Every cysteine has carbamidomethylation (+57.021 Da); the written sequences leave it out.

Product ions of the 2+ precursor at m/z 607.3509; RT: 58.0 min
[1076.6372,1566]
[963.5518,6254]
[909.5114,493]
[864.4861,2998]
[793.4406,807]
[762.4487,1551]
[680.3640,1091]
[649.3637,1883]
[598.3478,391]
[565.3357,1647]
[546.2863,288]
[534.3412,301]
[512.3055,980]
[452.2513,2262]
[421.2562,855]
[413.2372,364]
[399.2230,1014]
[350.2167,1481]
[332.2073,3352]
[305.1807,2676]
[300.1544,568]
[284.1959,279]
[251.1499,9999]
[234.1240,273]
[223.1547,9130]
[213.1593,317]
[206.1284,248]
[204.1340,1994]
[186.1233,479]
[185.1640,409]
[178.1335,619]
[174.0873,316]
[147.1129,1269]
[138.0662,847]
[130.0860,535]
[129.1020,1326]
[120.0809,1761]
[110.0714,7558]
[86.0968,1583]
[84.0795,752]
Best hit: HLVAIDIFTGK 0.99
Modifications: none
Monoisotopic mass: 1212.6867 Da
Explained intensity: 95%
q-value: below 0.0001
From protein: Eukaryotic translation initiation factor 5A (SMACR_01714, A0A8S9A1U8)
Location: 64-74
Cleavage: one end was not made by the enzyme
Order taken from the database: none
Peak annotations:
| m/z | ion |
|---|---|
| 84.08 | immonium K-NH3 |
| 86.10 | immonium L/I |
| 110.07 | immonium H |
| 120.08 | immonium F |
| 129.10 | y1-H2O+ |
| 130.09 | y1-NH3+ |
| 147.11 | y1+ |
| 185.16 | int(LV-CO) |
| 186.12 | y2-H2O+ |
| 204.13 | y2+ |
| 213.16 | int(LV) |
| 223.15 | a2+ |
| 251.15 | b2+ |
| 284.20 | int(LVA) |
| 300.15 | int(AID) |
| 305.18 | y3+ |
| 332.21 | b3-H2O+ |
| 350.22 | b3+ |
| 399.22 | int(VAID) |
| 413.24 | int(AIDI) |
| 421.26 | b4+ |
| 452.25 | y4+ |
| 534.34 | b5+ |
| 565.34 | y5+ |
| 598.35 | prec-H2O++ |
| 649.36 | b6+ |
| 680.36 | y6+ |
| 762.45 | b7+ |
| 793.44 | y7+ |
| 864.49 | y8+ |
| 909.51 | b8+ |
| 963.55 | y9+ |
| 1076.64 | y10+ |

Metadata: The sample derives from Sordaria macrospora. Protein cleavage by trypsin.